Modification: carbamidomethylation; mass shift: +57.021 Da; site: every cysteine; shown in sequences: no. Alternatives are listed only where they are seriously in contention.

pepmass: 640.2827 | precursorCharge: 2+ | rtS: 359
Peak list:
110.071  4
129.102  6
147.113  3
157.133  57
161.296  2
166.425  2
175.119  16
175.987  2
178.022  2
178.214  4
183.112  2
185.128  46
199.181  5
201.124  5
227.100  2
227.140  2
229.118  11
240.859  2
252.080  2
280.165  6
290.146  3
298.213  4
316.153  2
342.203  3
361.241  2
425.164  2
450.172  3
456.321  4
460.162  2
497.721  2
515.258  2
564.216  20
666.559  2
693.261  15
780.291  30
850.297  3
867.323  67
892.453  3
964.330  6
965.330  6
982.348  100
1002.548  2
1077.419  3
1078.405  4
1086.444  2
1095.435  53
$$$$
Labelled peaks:
m/z 175.119: y1 +R
m/z 290.146: y2 +D
m/z 450.172: y3 +C
m/z 564.216: y4 +N
m/z 693.261: y5 +E
m/z 780.291: y6 +S
m/z 867.323: y7 +S
m/z 982.348: y8 +D
m/z 1095.435: y9 +L
m/z 185.128: b2 +AL
m/z 298.213: b3 +L
m/z 850.297: y7-NH3
m/z 425.164: y7-H2O++
m/z 965.330: y8-NH3
m/z 1077.419: y9-H2O
m/z 1078.405: y9-NH3
m/z 157.133: a2
m/z 201.124: int(LD-CO)
m/z 229.118: int(LD)
m/z 342.203: int(LLD)
Candidate peptides:
- ALLDSSENCDR | 0.99
Mods: only the fixed ones | Elemental formula: C49H82N16O22S | Calculated mass: 1278.5510 Da | Precursor error: -0.1 ppm | Share of listed intensity explained: 86% | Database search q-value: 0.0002

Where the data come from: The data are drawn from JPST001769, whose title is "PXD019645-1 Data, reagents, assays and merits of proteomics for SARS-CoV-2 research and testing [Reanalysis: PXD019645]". Proteins were subjected to digestion with trypsin. Instrument used: Orbitrap Fusion Lumos.